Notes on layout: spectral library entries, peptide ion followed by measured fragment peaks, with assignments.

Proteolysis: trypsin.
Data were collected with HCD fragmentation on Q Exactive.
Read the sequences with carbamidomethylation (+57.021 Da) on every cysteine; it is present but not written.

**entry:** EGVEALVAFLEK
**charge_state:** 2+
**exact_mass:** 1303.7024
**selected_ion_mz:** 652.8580
ProductMz;RA %;Annotation
187.071;100;b2
240.134;83;
607.344;67;y5
706.412;62;y6
102.055;62;a1
819.496;53;y7
890.533;51;y8
268.129;48;b3-H2O
129.102;43;y1-H2O
1019.576;43;y9
169.061;42;b2-H2O
536.307;40;y4
397.171;38;b4-H2O
389.239;36;y3
258.144;36;a3
120.081;34;immonium F
276.155;32;y2
229.118;32;int VE
147.113;31;y1
468.208;31;b5-H2O
286.139;30;b3
300.155;26;int VEA
284.196;20;int ALV
201.087;20;int EA
318.180;19;int VAF
201.123;17;int VE-CO
545.341;16;
219.112;16;int AF
243.134;14;int LE
130.086;14;y1-NH3
171.113;14;int VA
157.097;14;int GV
332.196;13;int AFL
175.119;13;
474.303;13;
314.170;12;int EAL
646.390;12;
136.076;11;
431.265;11;int LVAF
159.076;10;a2
185.165;10;int LV-CO
461.239;9;int AFLE
141.066;9;
213.159;9;int LV
261.159;9;int FL
502.302;9;
466.266;8;
375.234;8;
1001.565;8;y9-H2O
403.269;8;
355.233;8;int ALVA
173.128;8;
185.128;8;int AL
215.139;7;int LE-CO
631.344;7;
369.177;7;
143.118;7;int VA-CO
173.092;7;int EA-CO
157.133;7;int AL-CO
357.177;7;int GVEA
197.128;7;
233.164;7;int FL-CO
395.228;7;
450.197;6;
Match probability: 99%

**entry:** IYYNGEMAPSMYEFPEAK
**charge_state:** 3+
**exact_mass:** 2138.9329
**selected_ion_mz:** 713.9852
ProductMz;RA %;Annotation
249.159;100;a2
444.245;53;y4
218.150;34;y2
277.154;28;b2
1198.544;23;y10
591.313;22;y5
880.388;18;
879.887;15;
490.193;15;
1150.543;14;
561.230;14;
227.102;13;int PE
298.139;12;int PEA
299.139;12;int YY-CO
798.355;12;
533.235;10;
147.113;10;y1
472.182;9;
883.420;9;y7
961.418;9;
1315.529;8;
1168.461;8;
1269.583;8;y11
244.093;6;
720.356;6;y6
462.198;6;
370.172;6;
200.139;5;y2-H2O
407.155;5;
199.107;5;int PE-CO
1101.491;5;y9
221.092;5;
329.181;5;y3-H2O
278.113;5;int YN
398.167;4;
755.306;4;int PSMYEF
876.353;4;
1221.577;4;
1039.419;4;
784.490;4;
219.112;4;
608.237;4;int PSMYE
653.256;4;
444.188;4;
1331.524;3;
374.170;3;int EFP
696.297;3;
1478.592;3;
347.192;3;y3
575.774;3;
426.234;3;y4-H2O
327.131;3;int YY
1132.529;3;
724.291;3;
187.071;3;int GE
707.301;3;
1005.393;3;
769.846;3;
293.113;3;int YE
658.284;3;
446.170;3;
318.111;3;int GEM
185.092;3;int PS
330.144;3;
Match probability: 99%